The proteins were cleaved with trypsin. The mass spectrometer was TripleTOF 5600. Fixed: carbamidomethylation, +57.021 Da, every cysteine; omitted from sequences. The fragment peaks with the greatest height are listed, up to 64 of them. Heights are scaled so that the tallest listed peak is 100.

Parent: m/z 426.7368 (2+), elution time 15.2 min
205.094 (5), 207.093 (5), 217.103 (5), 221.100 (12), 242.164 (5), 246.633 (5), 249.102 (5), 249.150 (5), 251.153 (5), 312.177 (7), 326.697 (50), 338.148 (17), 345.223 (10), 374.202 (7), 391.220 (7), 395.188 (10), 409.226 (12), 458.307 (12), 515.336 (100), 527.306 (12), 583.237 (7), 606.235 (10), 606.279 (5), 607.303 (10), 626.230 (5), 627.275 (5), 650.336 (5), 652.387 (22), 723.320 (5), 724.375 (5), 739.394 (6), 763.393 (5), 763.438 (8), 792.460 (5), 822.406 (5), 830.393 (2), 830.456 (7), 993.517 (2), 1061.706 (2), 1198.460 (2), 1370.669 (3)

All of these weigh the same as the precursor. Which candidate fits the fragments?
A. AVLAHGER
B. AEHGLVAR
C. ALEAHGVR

The answer is B. Matched ions (b and y): 1 for A, 7 for B and 1 for C.

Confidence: almost certain
Fragment assignments:
* 326.697 = y6++
* 338.148 = b3+
* 345.223 = y3+
* 391.220 = y7++
* 458.307 = y4+
* 515.336 = y5+
* 652.387 = y6+